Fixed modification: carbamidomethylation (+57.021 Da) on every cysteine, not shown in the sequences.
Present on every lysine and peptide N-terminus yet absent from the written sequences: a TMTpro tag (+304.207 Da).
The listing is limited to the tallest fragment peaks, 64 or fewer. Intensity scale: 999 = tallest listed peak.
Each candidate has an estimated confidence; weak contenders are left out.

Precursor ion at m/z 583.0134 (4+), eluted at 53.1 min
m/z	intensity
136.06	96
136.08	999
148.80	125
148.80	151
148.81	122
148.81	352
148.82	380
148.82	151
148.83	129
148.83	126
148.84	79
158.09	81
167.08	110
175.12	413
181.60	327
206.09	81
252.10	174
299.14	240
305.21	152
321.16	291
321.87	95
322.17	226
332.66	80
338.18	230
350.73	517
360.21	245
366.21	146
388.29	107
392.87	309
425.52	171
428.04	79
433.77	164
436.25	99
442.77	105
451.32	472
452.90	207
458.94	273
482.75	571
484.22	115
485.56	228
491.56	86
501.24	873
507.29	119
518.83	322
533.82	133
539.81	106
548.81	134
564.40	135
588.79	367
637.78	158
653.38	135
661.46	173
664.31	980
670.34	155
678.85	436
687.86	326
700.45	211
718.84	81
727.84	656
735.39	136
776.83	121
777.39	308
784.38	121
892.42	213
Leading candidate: RRT(ph)PS(ph)PDYDLYYYR
Assignment confidence: almost certain, 99%
Elemental formula: C93[13C]7H148N24[15N]2O34P2
Calculated monoisotopic mass: 2328.0302 Da
Explained intensity: 49%
Backbone bonds with an ion: 7 of 13
From protein: Titin (Ttn, A2ASS6)
Position in protein: 33857-33870
Precursor neutral mass: 2328.024 Da
Order not fixed by the main ion series: R1-D7
Peak annotations: 136.08 immonium Y; 664.31 y4; 501.24 y3; 727.84 b9-H3PO4 2+; 482.75 b5-H3PO4 2+; 350.73 b3-H3PO4 2+; 175.12 y1; 588.79 b7-H3PO4 2+; 777.39 y5; 321.16 y2-NH3; 338.18 y2; 892.42 y6; 700.45 b3-H3PO4; 425.52 b7 3+; 637.78 b7 2+; 305.21 intact tag; 776.83 b9 2+; 784.38 b10-H3PO4 2+; 484.22 y3-NH3; 158.09 y1-NH3; 332.66 y4 2+

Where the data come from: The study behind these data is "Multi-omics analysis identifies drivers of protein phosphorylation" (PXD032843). Species sampled: Mus musculus. Conditions of this sample: strain: Collaborative Cross strains (mixed in multiplex); material: heart; treatment: fasted 6 hours; extract: Fe-NTA phosphopeptide enrichment; multiplexed samples: male and female mice of 58 Collaborative Cross strains plus pooled reference. Protease: trypsin. Fragmentation used: HCD.